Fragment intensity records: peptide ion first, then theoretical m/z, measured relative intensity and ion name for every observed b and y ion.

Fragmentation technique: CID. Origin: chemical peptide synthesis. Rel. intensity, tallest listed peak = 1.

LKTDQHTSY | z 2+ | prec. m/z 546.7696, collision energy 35
{"mz": 979.448, "i": 0.02} y8
{"mz": 911.458, "i": 0.04} b8
{"mz": 851.353, "i": 1.00} y7
{"mz": 824.426, "i": 0.26} b7
{"mz": 750.305, "i": 0.12} y6
{"mz": 723.378, "i": 0.32} b6
{"mz": 635.278, "i": 0.18} y5
{"mz": 586.320, "i": 0.08} b5
{"mz": 507.220, "i": 0.26} y4
{"mz": 490.228, "i": 0.31} y8²⁺
{"mz": 458.261, "i": 0.37} b4
{"mz": 456.233, "i": 0.51} b8²⁺
{"mz": 412.717, "i": 0.23} b7²⁺
{"mz": 370.161, "i": 0.09} y3
{"mz": 362.193, "i": 0.02} b6²⁺
{"mz": 343.234, "i": 0.06} b3
{"mz": 269.113, "i": 0.19} y2
{"mz": 242.186, "i": 0.39} b2
{"mz": 182.081, "i": 0.08} y1

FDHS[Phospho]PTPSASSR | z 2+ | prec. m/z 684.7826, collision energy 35
{"mz": 1194.446, "i": 0.01} b11
{"mz": 1020.382, "i": 0.03} b9
{"mz": 969.404, "i": 0.12} y9
{"mz": 949.345, "i": 0.01} b8
{"mz": 802.405, "i": 0.81} y8
{"mz": 765.260, "i": 0.04} b6
{"mz": 705.353, "i": 0.03} y7
{"mz": 664.213, "i": 0.01} b5
{"mz": 611.248, "i": 0.07} y11²⁺
{"mz": 604.305, "i": 0.46} y6
{"mz": 567.160, "i": 0.14} b4
{"mz": 553.735, "i": 1.00} y10²⁺
{"mz": 507.252, "i": 0.03} y5
{"mz": 485.206, "i": 0.03} y9²⁺
{"mz": 420.220, "i": 0.04} y4
{"mz": 401.706, "i": 0.01} y8²⁺
{"mz": 400.162, "i": 0.09} b3
{"mz": 383.134, "i": 0.03} b6²⁺
{"mz": 349.183, "i": 0.05} y3
{"mz": 262.151, "i": 0.02} y2

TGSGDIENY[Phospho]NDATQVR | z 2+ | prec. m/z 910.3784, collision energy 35
{"mz": 1645.638, "i": 0.12} b15
{"mz": 1574.648, "i": 0.02} y13
{"mz": 1546.569, "i": 0.06} b14
{"mz": 1517.627, "i": 0.05} y12
{"mz": 1418.511, "i": 0.07} b13
{"mz": 1402.600, "i": 0.39} y11
{"mz": 1317.463, "i": 0.14} b12
{"mz": 1289.516, "i": 0.34} y10
{"mz": 1246.426, "i": 0.26} b11
{"mz": 1160.473, "i": 1.00} y9
{"mz": 1131.399, "i": 0.08} b10
{"mz": 1046.430, "i": 0.48} y8
{"mz": 1017.356, "i": 0.13} b9
{"mz": 859.854, "i": 0.05} y15²⁺
{"mz": 831.344, "i": 0.27} y14²⁺
{"mz": 803.401, "i": 0.52} y7
{"mz": 787.828, "i": 0.17} y13²⁺
{"mz": 774.326, "i": 0.08} b8
{"mz": 759.317, "i": 0.03} y12²⁺
{"mz": 701.804, "i": 0.06} y11²⁺
{"mz": 689.358, "i": 0.23} y6
{"mz": 660.284, "i": 0.12} b7
{"mz": 645.262, "i": 0.03} y10²⁺
{"mz": 580.740, "i": 0.04} y9²⁺
{"mz": 574.331, "i": 0.47} y5
{"mz": 531.241, "i": 0.14} b6
{"mz": 503.294, "i": 0.42} y4
{"mz": 418.157, "i": 0.12} b5
{"mz": 402.246, "i": 0.19} y3
{"mz": 274.187, "i": 0.05} y2

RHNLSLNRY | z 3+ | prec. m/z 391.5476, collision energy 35
{"mz": 765.425, "i": 0.03} y6
{"mz": 652.341, "i": 1.00} y5
{"mz": 608.326, "i": 0.10} b5
{"mz": 565.309, "i": 0.70} y4
{"mz": 521.294, "i": 0.13} b4
{"mz": 496.281, "i": 0.07} b8²⁺
{"mz": 452.225, "i": 0.58} y3
{"mz": 440.238, "i": 0.05} y7²⁺
{"mz": 418.230, "i": 0.01} b7²⁺
{"mz": 408.210, "i": 0.49} b3
{"mz": 383.216, "i": 0.16} y6²⁺
{"mz": 361.209, "i": 0.08} b6²⁺
{"mz": 338.182, "i": 0.11} y2
{"mz": 326.674, "i": 0.09} y5²⁺
{"mz": 304.667, "i": 0.75} b5²⁺
{"mz": 294.167, "i": 0.23} b2
{"mz": 283.158, "i": 0.19} y4²⁺
{"mz": 261.151, "i": 0.99} b4²⁺
{"mz": 226.616, "i": 0.01} y3²⁺
{"mz": 204.609, "i": 0.46} b3²⁺
{"mz": 182.081, "i": 0.10} y1
{"mz": 147.587, "i": 0.05} b2²⁺

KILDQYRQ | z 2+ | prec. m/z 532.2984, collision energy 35
{"mz": 935.495, "i": 0.52} y7
{"mz": 917.520, "i": 0.08} b7
{"mz": 822.410, "i": 1.00} y6
{"mz": 761.419, "i": 0.04} b6
{"mz": 709.326, "i": 0.39} y5
{"mz": 598.356, "i": 0.04} b5
{"mz": 594.299, "i": 0.75} y4
{"mz": 470.297, "i": 0.56} b4
{"mz": 468.251, "i": 0.23} y7²⁺
{"mz": 466.241, "i": 0.15} y3
{"mz": 459.264, "i": 0.28} b7²⁺
{"mz": 355.270, "i": 0.06} b3
{"mz": 303.178, "i": 0.04} y2
{"mz": 242.186, "i": 0.09} b2

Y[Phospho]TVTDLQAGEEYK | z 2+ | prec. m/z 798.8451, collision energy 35
{"mz": 1450.577, "i": 0.12} b12
{"mz": 1287.514, "i": 0.13} b11
{"mz": 1252.606, "i": 0.24} y11
{"mz": 1158.471, "i": 0.18} b10
{"mz": 1153.537, "i": 1.00} y10
{"mz": 1052.490, "i": 0.63} y9
{"mz": 1029.429, "i": 0.08} b9
{"mz": 972.407, "i": 0.33} b8
{"mz": 937.463, "i": 0.56} y8
{"mz": 901.370, "i": 0.37} b7
{"mz": 824.378, "i": 0.61} y7
{"mz": 773.312, "i": 0.33} b6
{"mz": 696.320, "i": 0.95} y6
{"mz": 677.330, "i": 0.03} y12²⁺
{"mz": 660.228, "i": 0.18} b5
{"mz": 626.806, "i": 0.19} y11²⁺
{"mz": 625.283, "i": 0.65} y5
{"mz": 577.272, "i": 0.02} y10²⁺
{"mz": 568.261, "i": 0.10} y4
{"mz": 545.201, "i": 0.21} b4
{"mz": 526.748, "i": 0.11} y9²⁺
{"mz": 444.153, "i": 0.09} b3
{"mz": 439.219, "i": 0.13} y3
{"mz": 345.085, "i": 0.10} b2
{"mz": 310.176, "i": 0.09} y2

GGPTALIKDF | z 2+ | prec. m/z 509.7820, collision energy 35
{"mz": 961.535, "i": 0.01} y9
{"mz": 904.514, "i": 0.05} y8
{"mz": 853.478, "i": 0.54} b9
{"mz": 807.461, "i": 0.05} y7
{"mz": 738.451, "i": 0.60} b8
{"mz": 706.413, "i": 0.48} y6
{"mz": 635.376, "i": 1.00} y5
{"mz": 610.356, "i": 0.96} b7
{"mz": 522.292, "i": 0.54} y4
{"mz": 497.272, "i": 0.56} b6
{"mz": 481.271, "i": 1.00} y9²⁺
{"mz": 452.761, "i": 0.89} y8²⁺
{"mz": 427.243, "i": 0.14} b9²⁺
{"mz": 409.208, "i": 0.81} y3
{"mz": 404.234, "i": 0.03} y7²⁺
{"mz": 384.188, "i": 0.44} b5
{"mz": 369.729, "i": 0.04} b8²⁺
{"mz": 353.710, "i": 0.02} y6²⁺
{"mz": 313.151, "i": 0.10} b4
{"mz": 281.113, "i": 0.55} y2
{"mz": 212.103, "i": 0.01} b3
{"mz": 166.086, "i": 0.15} y1

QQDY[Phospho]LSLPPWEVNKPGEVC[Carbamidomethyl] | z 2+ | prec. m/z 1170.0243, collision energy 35
{"mz": 1778.815, "i": 0.05} b14
{"mz": 1611.784, "i": 0.05} y14
{"mz": 1536.677, "i": 0.03} b12
{"mz": 1524.752, "i": 0.02} y13
{"mz": 1411.667, "i": 1.00} y12
{"mz": 1314.615, "i": 0.02} y11
{"mz": 1308.566, "i": 0.02} b10
{"mz": 1217.562, "i": 0.03} y10
{"mz": 1105.995, "i": 0.02} y18²⁺
{"mz": 1081.004, "i": 0.03} b18²⁺
{"mz": 1031.483, "i": 0.04} y9
{"mz": 1025.434, "i": 0.02} b8
{"mz": 984.452, "i": 0.04} y16²⁺
{"mz": 928.381, "i": 0.13} b7
{"mz": 902.440, "i": 0.05} y8
{"mz": 815.297, "i": 0.03} b6
{"mz": 803.372, "i": 0.10} y7
{"mz": 762.879, "i": 0.04} y13²⁺
{"mz": 728.265, "i": 0.03} b5
{"mz": 689.329, "i": 0.03} y6
{"mz": 615.181, "i": 0.04} b4
{"mz": 609.285, "i": 0.02} y10²⁺
{"mz": 561.234, "i": 0.12} y5
{"mz": 372.151, "i": 0.01} b3

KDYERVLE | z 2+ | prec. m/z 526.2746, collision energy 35
{"mz": 923.447, "i": 1.00} y7
{"mz": 904.489, "i": 0.06} b7
{"mz": 808.420, "i": 0.53} y6
{"mz": 791.405, "i": 0.09} b6
{"mz": 692.336, "i": 0.04} b5
{"mz": 645.357, "i": 0.12} y5
{"mz": 536.235, "i": 0.02} b4
{"mz": 516.314, "i": 0.16} y4
{"mz": 462.227, "i": 0.24} y7²⁺
{"mz": 452.748, "i": 0.81} b7²⁺
{"mz": 407.193, "i": 0.03} b3
{"mz": 404.714, "i": 0.02} y6²⁺
{"mz": 396.206, "i": 0.03} b6²⁺
{"mz": 360.213, "i": 0.03} y3
{"mz": 346.672, "i": 0.03} b5²⁺
{"mz": 268.621, "i": 0.04} b4²⁺
{"mz": 261.145, "i": 0.07} y2
{"mz": 258.661, "i": 0.03} y4²⁺
{"mz": 244.129, "i": 0.08} b2

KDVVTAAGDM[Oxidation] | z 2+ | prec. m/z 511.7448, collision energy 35
{"mz": 894.387, "i": 0.02} y9
{"mz": 857.436, "i": 0.28} b9
{"mz": 779.360, "i": 0.01} y8
{"mz": 742.409, "i": 0.10} b8
{"mz": 685.388, "i": 1.00} b7
{"mz": 680.292, "i": 0.17} y7
{"mz": 614.351, "i": 0.47} b6
{"mz": 581.224, "i": 0.79} y6
{"mz": 543.314, "i": 0.37} b5
{"mz": 480.176, "i": 0.61} y5
{"mz": 442.266, "i": 0.79} b4
{"mz": 429.222, "i": 0.02} b9²⁺
{"mz": 409.139, "i": 0.55} y4
{"mz": 343.198, "i": 0.14} b3
{"mz": 338.102, "i": 0.52} y3
{"mz": 281.080, "i": 0.08} y2
{"mz": 244.129, "i": 0.06} b2
{"mz": 166.053, "i": 0.10} y1